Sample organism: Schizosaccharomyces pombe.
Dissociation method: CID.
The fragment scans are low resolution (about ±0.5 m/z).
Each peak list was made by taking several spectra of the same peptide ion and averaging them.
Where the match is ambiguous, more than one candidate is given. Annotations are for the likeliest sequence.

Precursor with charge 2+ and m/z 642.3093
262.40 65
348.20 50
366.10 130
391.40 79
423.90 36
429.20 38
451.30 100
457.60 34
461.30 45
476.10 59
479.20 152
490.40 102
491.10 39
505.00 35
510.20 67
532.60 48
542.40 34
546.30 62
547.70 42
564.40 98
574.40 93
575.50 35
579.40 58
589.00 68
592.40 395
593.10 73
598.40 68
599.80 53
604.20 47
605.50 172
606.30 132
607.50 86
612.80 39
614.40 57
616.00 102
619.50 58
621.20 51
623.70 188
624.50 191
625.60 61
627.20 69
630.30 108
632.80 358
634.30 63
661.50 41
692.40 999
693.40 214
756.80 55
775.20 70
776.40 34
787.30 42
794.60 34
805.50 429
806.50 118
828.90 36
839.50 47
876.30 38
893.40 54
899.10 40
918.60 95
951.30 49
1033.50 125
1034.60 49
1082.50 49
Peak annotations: [(692.40, "y6"), (805.50, "y7"), (592.40, "b5"), (693.40, "y6+i"), (605.50, "y5"), (479.20, "b4"), (366.10, "b3"), (1033.50, "y9"), (806.50, "y7+i"), (490.40, "y4"), (451.30, "a4"), (564.40, "a5"), (918.60, "y8"), (574.40, "b5-H2O"), (391.40, "y3"), (262.40, "y2"), (893.40, "b8"), (348.20, "b3-H2O"), (1034.60, "y9+i"), (461.30, "b4-H2O"), (661.50, "b6-H2O"), (575.50, "b5-H2O+i"), (794.60, "b7")]
Ranking: {"YSDLISDVESR": "high, 99%"}
Modifications: none; Chemical formula: C54H86N14O22; Intensity explained: 56%; From protein: Peroxide stress-activated histidine kinase mak2 (mak2, O14002); Order not fixed by the main ion series: Y1-S2, S10-R11